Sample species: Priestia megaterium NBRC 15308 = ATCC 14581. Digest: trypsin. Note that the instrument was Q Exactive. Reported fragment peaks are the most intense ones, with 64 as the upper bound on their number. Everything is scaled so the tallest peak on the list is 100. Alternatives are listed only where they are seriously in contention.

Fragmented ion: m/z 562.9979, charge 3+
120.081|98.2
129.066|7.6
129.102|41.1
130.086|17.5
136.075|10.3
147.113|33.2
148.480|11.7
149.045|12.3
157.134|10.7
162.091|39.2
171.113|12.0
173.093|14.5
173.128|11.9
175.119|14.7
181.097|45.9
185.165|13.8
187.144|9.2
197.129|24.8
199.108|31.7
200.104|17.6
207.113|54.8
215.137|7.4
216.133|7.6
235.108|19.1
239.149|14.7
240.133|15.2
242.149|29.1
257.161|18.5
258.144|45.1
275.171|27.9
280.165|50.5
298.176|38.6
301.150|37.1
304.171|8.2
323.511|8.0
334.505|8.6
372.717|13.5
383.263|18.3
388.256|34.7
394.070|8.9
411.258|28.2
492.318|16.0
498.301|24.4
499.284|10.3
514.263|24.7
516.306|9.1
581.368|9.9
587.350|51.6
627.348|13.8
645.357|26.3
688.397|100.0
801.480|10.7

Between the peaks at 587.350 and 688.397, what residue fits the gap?
gap=101.047; residue=threonine (T); residue mass=101.048

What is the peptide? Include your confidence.
FSPTVIVAAITAQIQK (confidence 0.99)

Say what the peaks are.
y1 147.113, y2 275.171, y3 388.256, y5 587.350, y6 688.397, y7 801.480, b2 235.108, b6 645.357, y1-H2O 129.102, y1-NH3 130.086, y2-H2O 257.161, y2-NH3 258.144, y4-H2O 498.301, y4-NH3 499.284, b5-H2O 514.263, b6-H2O 627.348, a2 207.113, internal VA 171.113, internal TA 173.093, internal PT-H2O 181.097, internal IT-CO 187.144, internal IT-H2O 197.129, internal PT 199.108, internal AQ 200.104, internal IT 215.137, internal QI 242.149, internal PTV-H2O 280.165, internal PTV 298.176, internal TAQ 301.150, internal VIVA 383.263, internal PTVI 411.258, internal PTVIVA 581.368, imm F 120.081

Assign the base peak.
Peak at m/z 688.397, assigned y6: the last 6 residues (TAQIQK), charge 1+.

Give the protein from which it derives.
mRNA interferase (ndoA, A0A0B6AIS4), residues 38 to 53.

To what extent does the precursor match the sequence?
Calculated m/z 562.9978 implies an error of +0.2 ppm.

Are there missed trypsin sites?
No, none.